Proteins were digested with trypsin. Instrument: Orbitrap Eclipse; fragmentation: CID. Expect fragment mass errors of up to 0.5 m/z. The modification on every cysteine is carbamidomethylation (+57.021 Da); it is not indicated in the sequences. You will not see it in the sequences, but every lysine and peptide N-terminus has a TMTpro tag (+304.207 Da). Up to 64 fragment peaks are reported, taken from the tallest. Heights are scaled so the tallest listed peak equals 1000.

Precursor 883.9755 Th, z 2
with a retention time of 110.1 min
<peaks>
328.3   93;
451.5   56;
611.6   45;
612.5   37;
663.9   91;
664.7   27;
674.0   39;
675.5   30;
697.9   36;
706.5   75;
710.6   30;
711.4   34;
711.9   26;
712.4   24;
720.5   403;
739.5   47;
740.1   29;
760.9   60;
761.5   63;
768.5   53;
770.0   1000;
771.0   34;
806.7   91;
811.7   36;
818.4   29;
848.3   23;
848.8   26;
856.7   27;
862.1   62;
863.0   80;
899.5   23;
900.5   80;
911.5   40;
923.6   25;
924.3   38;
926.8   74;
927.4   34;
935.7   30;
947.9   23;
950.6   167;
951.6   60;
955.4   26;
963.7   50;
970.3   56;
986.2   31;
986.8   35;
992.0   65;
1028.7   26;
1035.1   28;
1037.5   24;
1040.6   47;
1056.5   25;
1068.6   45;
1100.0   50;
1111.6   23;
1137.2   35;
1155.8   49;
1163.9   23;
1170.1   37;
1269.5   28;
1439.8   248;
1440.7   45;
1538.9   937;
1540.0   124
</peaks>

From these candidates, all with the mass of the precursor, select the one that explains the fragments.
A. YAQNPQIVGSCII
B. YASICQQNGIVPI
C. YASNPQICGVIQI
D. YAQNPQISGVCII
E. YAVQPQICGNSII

Final answer: B, YASICQQNGIVPI. Looking at matched b and y ions, we get 2 for A, 10 for B, 1 for C, 2 for D and 2 for E.

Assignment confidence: high
Fragment ions: 1538.9 = b11, 1439.8 = b10, 1540.0 = b11 isotope, 328.3 = y3, 1155.8 = b7, 739.5 = b4, 1440.7 = b10 isotope, 1028.7 = y9, 899.5 = b5